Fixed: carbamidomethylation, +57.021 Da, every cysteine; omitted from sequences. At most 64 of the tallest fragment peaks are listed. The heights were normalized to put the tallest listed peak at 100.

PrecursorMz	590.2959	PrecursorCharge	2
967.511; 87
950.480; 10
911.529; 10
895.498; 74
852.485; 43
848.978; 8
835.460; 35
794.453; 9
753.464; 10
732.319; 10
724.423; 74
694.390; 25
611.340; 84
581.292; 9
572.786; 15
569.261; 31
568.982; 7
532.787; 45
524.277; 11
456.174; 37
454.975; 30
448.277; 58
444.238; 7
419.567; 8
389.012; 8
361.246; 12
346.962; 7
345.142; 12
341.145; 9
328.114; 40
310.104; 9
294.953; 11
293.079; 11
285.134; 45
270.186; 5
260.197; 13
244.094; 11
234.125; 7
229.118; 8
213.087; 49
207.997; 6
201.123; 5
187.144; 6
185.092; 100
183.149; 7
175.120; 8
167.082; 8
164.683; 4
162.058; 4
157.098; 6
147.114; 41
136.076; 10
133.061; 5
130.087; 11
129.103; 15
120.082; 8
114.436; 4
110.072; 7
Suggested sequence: DPDQLYSTLK (near certain, 99%)
Elemental formula: C52H82N12O19
Error: -4.0 ppm
Explained intensity: 68%
Bond coverage: 9 of 9
Measured neutral mass: 1178.577 Da
Assigned peaks:
967.511; 87 [y8]
950.480; 10 [y8-NH3]
911.529; 10 [?]
895.498; 74 [?]
852.485; 43 [y7]
848.978; 8 [?]
835.460; 35 [y7-NH3]
794.453; 9 [?]
753.464; 10 [?]
732.319; 10 [b6]
724.423; 74 [y6]
694.390; 25 [?]
611.340; 84 [y5]
581.292; 9 [prec-H2O^2]
572.786; 15 [?]
569.261; 31 [b5]
568.982; 7 [?]
532.787; 45 [y9^2]
524.277; 11 [y9-NH3^2]
456.174; 37 [b4]
454.975; 30 [?]
448.277; 58 [y4]
444.238; 7 [?]
419.567; 8 [?]
389.012; 8 [?]
361.246; 12 [y3]
346.962; 7 [?]
345.142; 12 [?]
341.145; 9 [internal PDQ]
328.114; 40 [b3]
310.104; 9 [b3-H2O]
294.953; 11 [?]
293.079; 11 [?]
285.134; 45 [?]
270.186; 5 [?]
260.197; 13 [y2]
244.094; 11 [internal DQ]
234.125; 7 [?]
229.118; 8 [?]
213.087; 49 [b2]
207.997; 6 [?]
201.123; 5 [?]
187.144; 6 [?]
185.092; 100 [a2]
183.149; 7 [?]
175.120; 8 [?]
167.082; 8 [?]
164.683; 4 [?]
162.058; 4 [?]
157.098; 6 [?]
147.114; 41 [y1]
136.076; 10 [imm. Y]
133.061; 5 [?]
130.087; 11 [y1-NH3]
129.103; 15 [y1-H2O]
120.082; 8 [?]
114.436; 4 [?]
110.072; 7 [?]

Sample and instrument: The sample analysed here came from Homo sapiens. Enzyme: trypsin. The spectra were recorded with HCD fragmentation.